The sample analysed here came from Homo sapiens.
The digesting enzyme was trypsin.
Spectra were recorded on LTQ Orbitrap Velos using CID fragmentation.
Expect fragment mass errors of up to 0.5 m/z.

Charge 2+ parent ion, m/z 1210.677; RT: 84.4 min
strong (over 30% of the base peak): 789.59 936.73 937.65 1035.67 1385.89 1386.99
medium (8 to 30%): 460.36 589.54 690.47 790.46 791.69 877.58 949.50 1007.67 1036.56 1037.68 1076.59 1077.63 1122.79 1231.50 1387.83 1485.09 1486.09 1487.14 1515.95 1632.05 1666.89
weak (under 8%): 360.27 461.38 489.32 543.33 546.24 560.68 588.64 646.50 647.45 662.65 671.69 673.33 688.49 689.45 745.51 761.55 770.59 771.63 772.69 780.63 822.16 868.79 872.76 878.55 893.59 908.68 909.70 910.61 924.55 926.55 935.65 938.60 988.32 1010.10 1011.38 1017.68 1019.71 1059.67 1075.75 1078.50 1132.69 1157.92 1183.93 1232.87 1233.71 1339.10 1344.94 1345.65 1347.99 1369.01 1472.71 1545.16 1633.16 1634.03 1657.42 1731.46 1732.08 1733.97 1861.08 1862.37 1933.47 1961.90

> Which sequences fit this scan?
- (tmt)-ETETVFVPVIQAGMEALK(tmt), probability 99%

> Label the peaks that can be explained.
  460.36 b2
  489.32 y2
  560.68 y3
  589.54 b3
  690.47 b4
  761.55 a5
  771.63 b5-H2O
  772.69 b5-H2O M+1
  789.59 b5
  790.46 b5 M+1
  877.58 y6
  878.55 y6 M+1
  908.68 a6
  936.73 b6
  1007.67 a7
  1017.68 b7-H2O
  1035.67 b7
  1036.56 b7 M+1
  1059.67 y8-NH3
  1076.59 y8
  1132.69 b8
  1344.94 b10
  1385.89 y11
  1386.99 y11 M+1
  1485.09 y12
  1486.09 y12 M+1
  1515.95 a12
  1632.05 y13
  1633.16 y13 M+1
  1732.08 b14
  1861.08 b15

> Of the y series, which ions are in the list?
y2, y3, y6, y8, y11, y12 and y13.

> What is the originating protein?
Protein transport protein Sec24C (SEC24C, P53992), residues 614 to 631.

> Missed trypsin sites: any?
None were missed.